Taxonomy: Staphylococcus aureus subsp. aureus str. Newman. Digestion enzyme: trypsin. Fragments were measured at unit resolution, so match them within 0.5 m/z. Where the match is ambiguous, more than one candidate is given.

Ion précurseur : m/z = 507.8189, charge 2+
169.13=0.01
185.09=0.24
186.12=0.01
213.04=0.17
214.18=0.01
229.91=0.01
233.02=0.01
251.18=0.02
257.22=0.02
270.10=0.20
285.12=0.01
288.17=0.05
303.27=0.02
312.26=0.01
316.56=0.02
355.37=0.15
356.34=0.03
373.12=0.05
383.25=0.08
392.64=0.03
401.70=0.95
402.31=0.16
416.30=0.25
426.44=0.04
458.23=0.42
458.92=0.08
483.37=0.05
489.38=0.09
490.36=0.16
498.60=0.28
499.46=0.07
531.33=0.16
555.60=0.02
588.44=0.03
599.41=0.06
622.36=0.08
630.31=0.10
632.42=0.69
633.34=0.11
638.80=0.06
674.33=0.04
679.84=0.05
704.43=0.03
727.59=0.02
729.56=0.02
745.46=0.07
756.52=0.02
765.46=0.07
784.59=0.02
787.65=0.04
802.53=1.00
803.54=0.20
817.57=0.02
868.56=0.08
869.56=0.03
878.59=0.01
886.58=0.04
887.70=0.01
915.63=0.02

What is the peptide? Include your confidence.
VIGITDLRK (0.99)

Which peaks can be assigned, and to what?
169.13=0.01 [?]
185.09=0.24 [a(2)+]
186.12=0.01 [?]
213.04=0.17 [b(2)+]
214.18=0.01 [?]
229.91=0.01 [?]
233.02=0.01 [?]
251.18=0.02 [?]
257.22=0.02 [?]
270.10=0.20 [b(3)+]
285.12=0.01 [?]
288.17=0.05 [?]
303.27=0.02 [y(2)+]
312.26=0.01 [?]
316.56=0.02 [?]
355.37=0.15 [a(4)+]
356.34=0.03 [?]
373.12=0.05 [?]
383.25=0.08 [b(4)+]
392.64=0.03 [?]
401.70=0.95 [y(7)++]
402.31=0.16 [?]
416.30=0.25 [y(3)+]
426.44=0.04 [?]
458.23=0.42 [y(8)++]
458.92=0.08 [?]
483.37=0.05 [?]
489.38=0.09 [?]
490.36=0.16 [?]
498.60=0.28 [parent-H2O++]
499.46=0.07 [?]
531.33=0.16 [y(4)+]
555.60=0.02 [?]
588.44=0.03 [?]
599.41=0.06 [b(6)+]
622.36=0.08 [?]
630.31=0.10 [?]
632.42=0.69 [y(5)+]
633.34=0.11 [y(5)+ iso1]
638.80=0.06 [?]
674.33=0.04 [?]
679.84=0.05 [?]
704.43=0.03 [?]
727.59=0.02 [?]
729.56=0.02 [?]
745.46=0.07 [y(6)+]
756.52=0.02 [?]
765.46=0.07 [?]
784.59=0.02 [?]
787.65=0.04 [?]
802.53=1.00 [y(7)+]
803.54=0.20 [y(7)+ iso1]
817.57=0.02 [?]
868.56=0.08 [b(8)+]
869.56=0.03 [b(8)+ iso1]
878.59=0.01 [?]
886.58=0.04 [?]
887.70=0.01 [?]
915.63=0.02 [y(8)+]

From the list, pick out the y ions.
y2, y3, y4, y5, y6, y7 and y8.

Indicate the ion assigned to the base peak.
That's y(7)+ at m/z 802.53, in other words the last 7 residues (GITDLRK), charge 1+.